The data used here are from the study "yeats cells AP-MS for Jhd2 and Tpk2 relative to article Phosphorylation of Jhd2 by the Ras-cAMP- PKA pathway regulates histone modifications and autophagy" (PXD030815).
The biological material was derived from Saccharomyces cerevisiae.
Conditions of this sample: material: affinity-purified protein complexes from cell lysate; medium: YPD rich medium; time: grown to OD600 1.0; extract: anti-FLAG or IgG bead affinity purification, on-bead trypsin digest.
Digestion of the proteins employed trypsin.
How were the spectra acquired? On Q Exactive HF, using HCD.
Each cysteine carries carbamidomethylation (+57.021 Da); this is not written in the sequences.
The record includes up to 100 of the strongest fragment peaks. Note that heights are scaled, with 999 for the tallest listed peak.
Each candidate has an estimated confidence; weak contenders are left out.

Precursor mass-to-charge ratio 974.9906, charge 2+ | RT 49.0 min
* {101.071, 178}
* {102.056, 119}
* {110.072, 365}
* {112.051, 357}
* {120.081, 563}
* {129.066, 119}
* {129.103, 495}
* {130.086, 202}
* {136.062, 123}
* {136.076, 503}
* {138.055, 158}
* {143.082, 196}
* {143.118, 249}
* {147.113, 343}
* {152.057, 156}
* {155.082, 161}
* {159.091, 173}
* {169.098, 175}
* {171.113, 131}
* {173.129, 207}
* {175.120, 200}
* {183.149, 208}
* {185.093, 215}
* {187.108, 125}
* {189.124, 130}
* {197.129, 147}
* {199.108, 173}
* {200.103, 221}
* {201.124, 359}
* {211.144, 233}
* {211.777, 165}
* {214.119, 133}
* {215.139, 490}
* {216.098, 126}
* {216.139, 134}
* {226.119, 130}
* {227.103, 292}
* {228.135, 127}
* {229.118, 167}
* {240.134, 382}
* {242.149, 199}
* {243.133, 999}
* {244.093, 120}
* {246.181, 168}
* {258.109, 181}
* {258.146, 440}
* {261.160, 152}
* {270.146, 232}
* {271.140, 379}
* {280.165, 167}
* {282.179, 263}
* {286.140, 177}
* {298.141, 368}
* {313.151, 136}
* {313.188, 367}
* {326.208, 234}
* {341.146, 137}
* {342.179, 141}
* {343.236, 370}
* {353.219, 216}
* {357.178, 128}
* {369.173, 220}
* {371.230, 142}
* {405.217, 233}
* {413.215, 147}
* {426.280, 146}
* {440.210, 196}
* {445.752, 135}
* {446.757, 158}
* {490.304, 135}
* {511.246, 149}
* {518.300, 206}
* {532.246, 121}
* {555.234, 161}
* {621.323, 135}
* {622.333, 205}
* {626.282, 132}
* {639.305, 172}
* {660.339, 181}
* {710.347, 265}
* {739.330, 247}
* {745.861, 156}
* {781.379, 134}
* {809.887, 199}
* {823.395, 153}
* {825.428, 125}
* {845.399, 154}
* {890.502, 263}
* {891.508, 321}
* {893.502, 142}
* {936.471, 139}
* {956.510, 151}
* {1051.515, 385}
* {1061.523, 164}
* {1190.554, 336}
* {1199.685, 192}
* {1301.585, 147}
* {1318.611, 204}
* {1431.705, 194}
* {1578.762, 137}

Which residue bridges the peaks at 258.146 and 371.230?
The difference is 113.084, which corresponds to leucine or isoleucine (L/I), residue mass 113.084.

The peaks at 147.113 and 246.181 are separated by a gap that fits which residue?
A residue mass of 99.068, that of valine (V), matches the observed gap of 99.068.

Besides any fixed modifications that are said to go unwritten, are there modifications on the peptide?
No.

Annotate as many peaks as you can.
147.113 y1, 246.181 y2, 1061.523 y9, 1190.554 y10, 1318.611 y11, 1431.705 y12, 1578.762 y13, 201.124 b2, 258.146 b3, 371.230 b4, 518.300 b5, 129.103 y1-H2O, 130.086 y1-NH3, 1301.585 y11-NH3, 781.379 y13-NH3^2, 240.134 b3-H2O, 353.219 b4-H2O, 173.129 a2, 343.236 a4, 490.304 a5, 405.217 internal SGIF, 101.071 immonium Q, 102.056 immonium E, 120.081 immonium F

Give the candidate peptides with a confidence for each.
1. LSGIFLQEEENNESIVK | high

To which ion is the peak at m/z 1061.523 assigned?
m/z 1061.523 is due to y9, that is, the last 9 residues (EENNESIVK), charge 1+.

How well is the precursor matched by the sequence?
Calc. m/z 974.9967, error -6.3 ppm.

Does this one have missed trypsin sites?
There are none.